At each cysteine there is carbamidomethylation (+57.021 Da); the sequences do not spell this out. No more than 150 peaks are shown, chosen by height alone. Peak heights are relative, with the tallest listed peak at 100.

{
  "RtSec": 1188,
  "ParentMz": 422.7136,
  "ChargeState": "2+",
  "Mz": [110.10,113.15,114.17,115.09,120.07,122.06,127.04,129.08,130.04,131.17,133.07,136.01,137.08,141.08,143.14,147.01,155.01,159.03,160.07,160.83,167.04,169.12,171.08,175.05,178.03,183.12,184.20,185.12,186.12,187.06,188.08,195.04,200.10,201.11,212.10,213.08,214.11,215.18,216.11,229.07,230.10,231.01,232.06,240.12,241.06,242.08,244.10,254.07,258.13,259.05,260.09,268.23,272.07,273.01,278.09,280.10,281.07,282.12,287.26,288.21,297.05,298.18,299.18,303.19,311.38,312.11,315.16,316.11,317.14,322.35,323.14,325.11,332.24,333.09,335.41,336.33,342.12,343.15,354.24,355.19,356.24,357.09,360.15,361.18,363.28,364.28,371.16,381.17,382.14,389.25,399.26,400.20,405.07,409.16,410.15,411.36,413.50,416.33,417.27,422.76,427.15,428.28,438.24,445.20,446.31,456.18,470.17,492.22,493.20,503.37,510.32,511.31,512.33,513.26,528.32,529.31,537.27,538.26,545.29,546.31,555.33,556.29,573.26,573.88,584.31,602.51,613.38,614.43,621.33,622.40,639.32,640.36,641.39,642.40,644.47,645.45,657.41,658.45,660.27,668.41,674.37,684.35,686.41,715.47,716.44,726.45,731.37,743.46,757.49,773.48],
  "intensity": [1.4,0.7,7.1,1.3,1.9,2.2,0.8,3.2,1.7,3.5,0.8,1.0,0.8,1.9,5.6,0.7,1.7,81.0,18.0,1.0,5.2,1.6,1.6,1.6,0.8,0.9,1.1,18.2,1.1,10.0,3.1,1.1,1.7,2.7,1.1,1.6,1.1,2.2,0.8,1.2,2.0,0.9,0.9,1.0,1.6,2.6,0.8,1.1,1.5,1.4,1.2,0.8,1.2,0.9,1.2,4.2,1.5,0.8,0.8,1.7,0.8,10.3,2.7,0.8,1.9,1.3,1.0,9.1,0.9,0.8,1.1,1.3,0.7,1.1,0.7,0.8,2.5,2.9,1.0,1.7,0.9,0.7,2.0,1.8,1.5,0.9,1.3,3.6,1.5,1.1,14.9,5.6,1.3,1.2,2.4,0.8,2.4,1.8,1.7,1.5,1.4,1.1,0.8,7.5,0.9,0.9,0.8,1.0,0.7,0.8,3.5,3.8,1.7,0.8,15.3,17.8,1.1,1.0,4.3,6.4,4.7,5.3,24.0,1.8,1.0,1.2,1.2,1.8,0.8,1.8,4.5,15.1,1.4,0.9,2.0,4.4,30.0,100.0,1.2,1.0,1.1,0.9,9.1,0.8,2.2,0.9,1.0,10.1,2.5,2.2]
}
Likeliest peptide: TGIQEMR[+10.0083]
Estimated confidence: confident
Mods: a heavy SILAC label on R7 | Calculated monoisotopic mass: 843.4148 Da | Share of listed intensity explained: 35% | Species: Homo sapiens
Fragment ions: 131.17: a2, 159.03: b2, 167.04: y1-18, 185.12: y1, 298.18: y2-18, 316.11: y2, 400.20: b4, 445.20: y3, 446.31: y3 isotope, 511.31: b5-18, 512.33: b5-18 isotope, 529.31: b5, 555.33: y4-18, 556.29: y4-17, 573.26: y4, 686.41: y5, 743.46: y6

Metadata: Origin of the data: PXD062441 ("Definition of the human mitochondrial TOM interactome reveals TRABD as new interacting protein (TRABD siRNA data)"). The sample material stems from Homo sapiens. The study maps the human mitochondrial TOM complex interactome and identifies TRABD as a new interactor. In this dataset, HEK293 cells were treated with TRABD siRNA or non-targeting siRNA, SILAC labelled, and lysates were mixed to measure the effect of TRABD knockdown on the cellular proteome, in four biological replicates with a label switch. Experimental condition: strain: HEK293 Flp-In T-REx; material: whole cell lysate; medium: SILAC DMEM high glucose with 10% dialyzed FBS; time: 72 h after siRNA transfection; silac mix: TRABD siRNA versus non-targeting siRNA. The sample was digested using trypsin. MS instrument: Orbitrap Ascend | fragmentation: HCD. Fragment m/z values are accurate only to about 0.5.